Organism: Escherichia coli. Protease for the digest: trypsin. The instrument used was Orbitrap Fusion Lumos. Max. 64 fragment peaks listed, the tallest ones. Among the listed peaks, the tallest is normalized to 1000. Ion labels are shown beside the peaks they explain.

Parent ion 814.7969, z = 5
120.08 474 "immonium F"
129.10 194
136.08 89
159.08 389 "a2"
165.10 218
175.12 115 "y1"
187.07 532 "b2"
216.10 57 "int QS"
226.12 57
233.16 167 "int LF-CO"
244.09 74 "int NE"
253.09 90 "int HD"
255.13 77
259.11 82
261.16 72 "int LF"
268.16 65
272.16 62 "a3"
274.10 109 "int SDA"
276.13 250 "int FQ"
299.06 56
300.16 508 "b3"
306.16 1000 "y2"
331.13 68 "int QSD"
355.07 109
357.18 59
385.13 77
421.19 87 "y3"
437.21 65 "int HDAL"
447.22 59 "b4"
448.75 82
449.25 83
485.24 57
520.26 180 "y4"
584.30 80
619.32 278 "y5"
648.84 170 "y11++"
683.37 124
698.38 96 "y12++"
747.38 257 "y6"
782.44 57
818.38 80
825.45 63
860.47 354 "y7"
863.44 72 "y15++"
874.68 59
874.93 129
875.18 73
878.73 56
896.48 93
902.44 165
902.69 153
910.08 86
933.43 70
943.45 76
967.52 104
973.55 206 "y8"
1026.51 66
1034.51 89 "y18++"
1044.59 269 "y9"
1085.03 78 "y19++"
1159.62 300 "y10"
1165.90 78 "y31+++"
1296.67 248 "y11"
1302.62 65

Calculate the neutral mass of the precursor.
The expression (m/z − 1.00728) × 5 evaluates to 4068.948 Da.

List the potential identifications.
DALFQSDAFVNKLEEGHTNEVNSEVHDALLQVVDMR - very high

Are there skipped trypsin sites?
The missed-cleavage count is 1, with no cut after K12.

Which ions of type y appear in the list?
y1, y2, y3, y4, y5, y6, y7, y8, y9, y10, y11, y12, y15, y18, y19 and y31.